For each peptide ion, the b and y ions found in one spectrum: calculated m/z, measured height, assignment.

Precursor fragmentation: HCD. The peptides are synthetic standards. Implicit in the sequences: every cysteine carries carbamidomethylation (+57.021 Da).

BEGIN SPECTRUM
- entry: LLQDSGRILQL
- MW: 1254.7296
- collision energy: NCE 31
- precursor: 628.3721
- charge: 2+
# ProductMz	I	Ion
132.102	12.0	y(1)
227.175	33.0	b(2)
260.160	14.0	y(2)
355.234	9.0	b(3)
373.245	3.0	y(3)
385.711	5.0	b(7)²⁺
442.253	6.0	b(8)²⁺
470.261	2.0	b(4)
498.795	3.0	b(9)²⁺
515.288	9.0	y(9)²⁺
562.825	3.0	b(10)²⁺
571.830	4.0	y(10)²⁺
699.451	18.0	y(6)
770.416	32.0	b(7)
786.483	46.0	y(7)
883.500	20.0	b(8)
901.510	91.0	y(8)
996.584	32.0	b(9)
1029.569	100.0	y(9)
1124.642	5.0	b(10)
1142.653	11.0	y(10)
END SPECTRUM

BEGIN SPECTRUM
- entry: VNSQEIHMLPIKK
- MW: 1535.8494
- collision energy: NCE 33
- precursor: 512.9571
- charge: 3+
# ProductMz	I	Ion
147.113	41.0	y(1)
214.119	39.0	b(2)
243.176	2.0	y(4)²⁺
275.208	43.0	y(2)
301.151	9.0	b(3)
388.292	5.0	y(3)
433.768	21.0	y(7)²⁺
485.345	81.0	y(4)
490.310	11.0	y(8)²⁺
554.831	13.0	y(9)²⁺
598.429	26.0	y(5)
618.860	11.0	y(10)²⁺
662.376	100.0	y(11)²⁺
719.398	87.0	y(12)²⁺
729.469	32.0	y(6)
866.528	54.0	y(7)
939.435	1.0	b(8)
979.612	20.0	y(8)
1052.519	3.0	b(9)
1108.655	16.0	y(9)
1236.713	2.0	y(10)
END SPECTRUM

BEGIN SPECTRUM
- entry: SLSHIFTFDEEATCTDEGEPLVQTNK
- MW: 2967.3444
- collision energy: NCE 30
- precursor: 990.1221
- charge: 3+
# ProductMz	I	Ion
147.113	7.0	y(1)
261.156	17.0	y(2)
362.203	40.0	y(3)
400.237	6.0	y(7)²⁺
425.214	17.0	b(4)
490.262	47.0	y(4)
538.298	25.0	b(5)
589.330	15.0	y(5)
685.367	16.0	b(6)
786.414	7.0	b(7)
799.467	100.0	y(7)
933.483	6.0	b(8)
985.531	34.0	y(9)
1048.510	15.0	b(9)
1177.552	23.0	b(10)
1229.601	15.0	y(11)
1306.595	8.0	b(11)
1330.649	13.0	y(12)
1377.632	7.0	b(12)
END SPECTRUM

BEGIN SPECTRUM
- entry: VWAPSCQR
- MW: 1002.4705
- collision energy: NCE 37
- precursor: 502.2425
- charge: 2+
# ProductMz	I	Ion
175.119	10.0	y(1)
286.155	39.0	b(2)
303.178	4.0	y(2)
324.150	23.0	y(5)²⁺
357.192	2.0	b(3)
463.208	6.0	y(3)
550.240	19.0	y(4)
647.293	100.0	y(5)
701.308	9.0	b(6)
718.330	86.0	y(6)
904.409	8.0	y(7)
END SPECTRUM